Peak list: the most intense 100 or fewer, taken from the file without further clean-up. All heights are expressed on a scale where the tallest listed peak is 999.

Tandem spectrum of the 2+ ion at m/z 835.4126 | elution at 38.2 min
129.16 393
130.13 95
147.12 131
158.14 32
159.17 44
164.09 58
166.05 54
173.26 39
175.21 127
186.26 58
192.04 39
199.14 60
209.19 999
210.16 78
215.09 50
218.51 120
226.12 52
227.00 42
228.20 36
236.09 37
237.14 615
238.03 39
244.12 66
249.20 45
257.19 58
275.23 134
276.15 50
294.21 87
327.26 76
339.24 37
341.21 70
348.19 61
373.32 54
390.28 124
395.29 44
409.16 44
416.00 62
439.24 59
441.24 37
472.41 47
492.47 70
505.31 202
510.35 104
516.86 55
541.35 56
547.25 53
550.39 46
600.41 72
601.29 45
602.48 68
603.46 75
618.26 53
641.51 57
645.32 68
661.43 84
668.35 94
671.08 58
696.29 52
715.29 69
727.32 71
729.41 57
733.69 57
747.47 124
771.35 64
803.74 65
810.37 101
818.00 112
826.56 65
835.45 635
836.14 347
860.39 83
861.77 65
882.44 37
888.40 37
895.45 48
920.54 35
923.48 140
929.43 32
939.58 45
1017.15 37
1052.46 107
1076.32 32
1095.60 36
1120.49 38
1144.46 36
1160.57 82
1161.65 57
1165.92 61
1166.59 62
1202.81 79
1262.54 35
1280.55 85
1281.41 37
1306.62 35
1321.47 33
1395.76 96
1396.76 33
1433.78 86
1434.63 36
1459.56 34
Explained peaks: a2 209.19 | b2 237.14 | y1-H2O 129.16 | y4 505.31 | b8 923.48 | y2 275.23 | y1 147.12 | y3 390.28 | y6 747.47 | b9 1052.46 | b5 510.35 | b7 810.37 | b12 1395.76 | a6 668.35 | b3 294.21 | y12 1433.78 | b11 1280.55 | y7 860.39 | y9 1160.57 | y5-H2O 600.41 | y2-H2O 257.19 | y6-H2O 729.41 | y9+i 1161.65 | y3-NH3 373.32 | b6 696.29 | a8 895.45 | b4 395.29 | immonium W 159.17 | b11+i 1281.41 | y12+i 1434.63 | b11-H2O 1262.54 | b12+i 1396.76
Likeliest peptide: HVGTDWNIEIDDKK 99%
Modified residues: none
Chemical formula: C73H112N20O25
Calculated mass: 1668.8107 Da
Precursor mass error: -0.1 ppm
Backbone bonds with an ion: 12 of 13
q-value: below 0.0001
Residues whose order the peaks leave open: H1-V2

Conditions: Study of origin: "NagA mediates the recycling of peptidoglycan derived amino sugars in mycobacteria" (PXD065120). This sample is of Mycolicibacterium smegmatis origin. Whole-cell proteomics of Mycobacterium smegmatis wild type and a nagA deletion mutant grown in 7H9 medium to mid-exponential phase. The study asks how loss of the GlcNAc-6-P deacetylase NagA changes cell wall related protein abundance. Cleaved with trypsin. Measured on Orbitrap Fusion. Low-resolution MS/MS; allow 0.5 m/z on fragment masses.